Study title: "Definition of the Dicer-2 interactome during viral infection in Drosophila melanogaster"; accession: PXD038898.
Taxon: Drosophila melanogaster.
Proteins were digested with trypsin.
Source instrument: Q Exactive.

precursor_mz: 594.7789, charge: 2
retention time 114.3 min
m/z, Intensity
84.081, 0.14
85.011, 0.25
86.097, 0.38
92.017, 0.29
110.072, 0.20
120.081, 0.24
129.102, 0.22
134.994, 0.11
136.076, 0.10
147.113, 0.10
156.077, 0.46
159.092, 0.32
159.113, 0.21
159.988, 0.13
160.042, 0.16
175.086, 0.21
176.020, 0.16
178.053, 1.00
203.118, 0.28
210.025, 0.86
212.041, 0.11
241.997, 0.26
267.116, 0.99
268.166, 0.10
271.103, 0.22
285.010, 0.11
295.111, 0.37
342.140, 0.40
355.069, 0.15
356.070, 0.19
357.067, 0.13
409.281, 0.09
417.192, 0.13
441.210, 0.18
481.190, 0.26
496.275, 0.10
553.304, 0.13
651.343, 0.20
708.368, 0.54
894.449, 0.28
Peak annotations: imm L/I 86.097, imm H 110.072, imm F 120.081, y1 156.077, imm W 159.092, a2 267.116, internal-GPL 268.166, y2 271.103, b2 295.111, y3 342.140, b3-CH4SO 417.192, y4 441.210, b3 481.190, internal-PLVAD 496.275, y6 651.343, y7 708.368, y8 894.449
Match: M[+15.9949]FWGPLVADH, probability 99%
Modified residues: oxidation on M1 | Monoisotopic mass: 1187.5434 Da | Intensity explained: 50% | Bonds covered: 7 of 9 | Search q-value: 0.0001 | Protein: Sarcoplasmic calcium-binding protein, isoform C (CBP, M9PHB8) | Residues the ladder does not order: M1-F2, P5-L6